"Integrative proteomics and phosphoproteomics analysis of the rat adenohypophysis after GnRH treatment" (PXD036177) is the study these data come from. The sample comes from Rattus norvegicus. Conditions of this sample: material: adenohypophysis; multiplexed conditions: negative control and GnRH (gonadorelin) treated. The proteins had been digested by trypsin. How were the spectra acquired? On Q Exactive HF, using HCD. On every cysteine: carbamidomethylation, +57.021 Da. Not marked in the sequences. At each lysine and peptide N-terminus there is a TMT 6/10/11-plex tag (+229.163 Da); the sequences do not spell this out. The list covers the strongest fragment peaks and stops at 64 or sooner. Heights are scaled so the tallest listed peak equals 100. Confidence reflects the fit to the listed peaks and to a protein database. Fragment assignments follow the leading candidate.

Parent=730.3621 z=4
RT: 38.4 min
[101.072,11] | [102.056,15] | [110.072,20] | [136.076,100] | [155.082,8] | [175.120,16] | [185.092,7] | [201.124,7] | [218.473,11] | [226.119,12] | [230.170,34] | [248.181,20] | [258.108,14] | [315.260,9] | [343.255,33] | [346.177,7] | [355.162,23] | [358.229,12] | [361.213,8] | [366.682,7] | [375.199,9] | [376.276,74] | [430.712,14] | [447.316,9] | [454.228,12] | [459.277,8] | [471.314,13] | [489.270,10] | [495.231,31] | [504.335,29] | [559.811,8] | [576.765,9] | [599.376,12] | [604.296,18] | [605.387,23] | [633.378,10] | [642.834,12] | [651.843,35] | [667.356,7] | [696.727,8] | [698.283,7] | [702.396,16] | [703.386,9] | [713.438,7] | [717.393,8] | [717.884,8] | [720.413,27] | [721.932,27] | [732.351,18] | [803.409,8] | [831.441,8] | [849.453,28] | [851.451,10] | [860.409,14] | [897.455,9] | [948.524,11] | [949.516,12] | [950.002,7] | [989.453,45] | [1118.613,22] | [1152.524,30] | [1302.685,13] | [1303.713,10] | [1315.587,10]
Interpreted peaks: y1 (376.28) | y2 (504.34) | y3 (605.39) | y4 (720.41) | y5 (849.45) | y6 (948.52) | y10 (1302.69) | y10++ (651.84) | b1 (361.21) | b2 (489.27) | b3 (604.30) | b4 (732.35) | b5 (860.41) | b6 (989.45) | b7 (1152.52) | b8 (1315.59) | y4-H2O (702.40) | y4-NH3 (703.39) | y5-H2O (831.44) | y10-H2O++ (642.83) | internal-PG (155.08) | internal-VT (201.12) | internal-PGA (226.12) | internal-QE (258.11) | internal-PGAE (355.16) | internal-PGAEV (454.23) | imm. Q (101.07) | imm. E (102.06) | imm. Y (136.08) | intact tag (230.17)
Peptide: MQDQQEYYVTTPGAEVEDTQK
How sure: 99%
Lower-ranked matches: none
Modifications: only the fixed ones | Chemical formula: C120[13C]8H198N28[15N]2O45S | Monoisotopic mass: 2917.4057 Da | Error: +4.6 ppm | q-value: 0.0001 | Observed mass: 2917.419 Da